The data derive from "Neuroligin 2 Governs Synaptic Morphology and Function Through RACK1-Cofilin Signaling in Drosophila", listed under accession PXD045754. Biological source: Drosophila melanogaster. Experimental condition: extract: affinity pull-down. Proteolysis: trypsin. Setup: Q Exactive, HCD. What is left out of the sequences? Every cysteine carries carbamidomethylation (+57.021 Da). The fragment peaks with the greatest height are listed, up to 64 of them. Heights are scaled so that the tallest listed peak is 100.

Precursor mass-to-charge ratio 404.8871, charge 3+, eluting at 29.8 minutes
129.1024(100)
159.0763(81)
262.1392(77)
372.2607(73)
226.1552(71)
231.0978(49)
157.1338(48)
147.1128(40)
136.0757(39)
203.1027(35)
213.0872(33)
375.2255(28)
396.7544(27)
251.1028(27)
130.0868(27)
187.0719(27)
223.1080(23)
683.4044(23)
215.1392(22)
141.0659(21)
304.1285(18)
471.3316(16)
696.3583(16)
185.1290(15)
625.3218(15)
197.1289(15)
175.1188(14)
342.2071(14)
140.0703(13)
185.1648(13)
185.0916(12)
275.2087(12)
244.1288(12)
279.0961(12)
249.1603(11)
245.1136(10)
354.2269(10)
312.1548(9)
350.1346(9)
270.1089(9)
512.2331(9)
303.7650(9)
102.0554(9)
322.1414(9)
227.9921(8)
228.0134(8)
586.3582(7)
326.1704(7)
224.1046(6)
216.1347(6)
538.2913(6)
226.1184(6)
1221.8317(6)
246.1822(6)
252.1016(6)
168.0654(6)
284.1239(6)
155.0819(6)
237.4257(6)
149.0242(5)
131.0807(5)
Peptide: DATELPDVPKK
Match probability: 99%
Modifications: none | Calculated monoisotopic mass: 1211.6398 Da | Mass error: -0.2 ppm | Cleavages seen: 7 of 10 | Neutral mass: 1211.639 Da | Order not fixed by the main ion series: D1-A2, T3-L5
Peak assignments:
129.1024 y1-H2O
159.0763 a2
372.2607 y3
147.1128 y1
130.0868 y1-NH3
187.0719 b2
683.4044 y6
471.3316 y4
342.2071 y6++
275.2087 y2
312.1548 int(PDV)
270.1089 b3-H2O
512.2331 b5-H2O
102.0554 imm E
586.3582 y5
326.1704 int(LPD)